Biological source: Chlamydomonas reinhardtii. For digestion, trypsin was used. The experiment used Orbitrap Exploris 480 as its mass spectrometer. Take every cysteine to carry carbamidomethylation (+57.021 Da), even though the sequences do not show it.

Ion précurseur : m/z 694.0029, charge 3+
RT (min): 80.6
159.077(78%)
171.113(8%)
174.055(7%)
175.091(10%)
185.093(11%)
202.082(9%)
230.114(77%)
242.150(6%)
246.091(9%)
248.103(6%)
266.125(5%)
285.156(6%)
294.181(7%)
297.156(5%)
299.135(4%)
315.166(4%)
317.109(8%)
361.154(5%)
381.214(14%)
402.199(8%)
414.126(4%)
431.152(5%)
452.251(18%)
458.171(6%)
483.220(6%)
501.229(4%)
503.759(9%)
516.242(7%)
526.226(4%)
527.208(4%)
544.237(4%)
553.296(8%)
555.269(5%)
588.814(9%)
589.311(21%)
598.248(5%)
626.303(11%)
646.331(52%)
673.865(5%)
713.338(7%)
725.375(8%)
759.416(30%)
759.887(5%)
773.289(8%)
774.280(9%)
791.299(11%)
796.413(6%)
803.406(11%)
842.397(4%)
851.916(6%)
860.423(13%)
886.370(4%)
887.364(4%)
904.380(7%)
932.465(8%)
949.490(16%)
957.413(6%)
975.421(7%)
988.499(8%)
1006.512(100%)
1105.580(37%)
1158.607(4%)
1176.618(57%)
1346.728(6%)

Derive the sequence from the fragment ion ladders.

At charge 3+, a precursor m/z of 694.0029 gives a neutral mass of 2078.987 Da.

Reading the y ions from the C-terminus, with water plus a proton (19.018) as the start:
y2 294.181: +275.163 = tentatively F + K, order unknown
y3 381.214: +87.033 = S
y4 452.251: +71.037 = A
y5 589.311: +137.060 = H
y6 646.331: +57.020 = G
y7 759.416: +113.085 = L/I
y8 949.490: +190.074 = W(+3.99)
y9 1006.512: +57.022 = G
y10 1105.580: +99.068 = V
y11 1176.618: +71.038 = A
y13 1346.728: +170.110 = tentatively A + V, or G + L/I, order unknown
Final y -> MH+: 733.27 = residues not identified by this step

b-ion series, N-terminus onward, starting at 1.007 (a proton):
b2 159.077: +158.070 = tentatively A + S, or G + T, order unknown
b3 230.114: +71.037 = A
b4 361.154: +131.040 = M
b ion 791.299: +430.145 = residues not identified by this step
b ion 904.380: +113.081 = L/I
b ion 975.421: +71.041 = A

The complement of y 1346.728 lies 373.12 from b 361.154: residues not identified by this step
The complement of y 1346.728 lies 57.03 from b 791.299: G

Combined: [158.070 Da]AM[373.12 Da]GLAVGW[+3.9949]LGHAS[275.163 Da]. These steps give only the mass of each gap. Any L could be I.

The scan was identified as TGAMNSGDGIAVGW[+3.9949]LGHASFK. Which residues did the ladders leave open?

- TG: calculated 158.069, observed 158.070
- NSGD: calculated 373.123, observed 373.12
- FK: calculated 275.163, observed 275.163
Calculated mass 2078.984 Da; observed 2078.987 Da.

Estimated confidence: probable
What each peak is: b2 159.077 | int. GI 171.113 | int. NS 202.082 | b3 230.114 | int. GIA 242.150 | int. MN 246.091 | int. GW[+3.9949] 248.103 | int. GHA 266.125 | y2 294.181 | int. SGDG 317.109 | b4 361.154 | y3 381.214 | y4 452.251 | b5-NH3 458.171 | y9^2+ 503.759 | y10^2+ 553.296 | y11^2+ 588.814 | y5 589.311 | y6 646.331 | y13^2+ 673.865 | y7 759.416 | y15^2+ 759.887 | b9-H2O 773.289 | b9-NH3 774.280 | b9 791.299 | y16^2+ 803.406 | y17-NH3^2+ 851.916 | y17^2+ 860.423 | b10-H2O 886.370 | b10-NH3 887.364 | b10 904.380 | y8-NH3 932.465 | y8 949.490 | b11-H2O 957.413 | b11 975.421 | y9-H2O 988.499 | y9 1006.512 | y10 1105.580 | y11-H2O 1158.607 | y11 1176.618 | y13 1346.728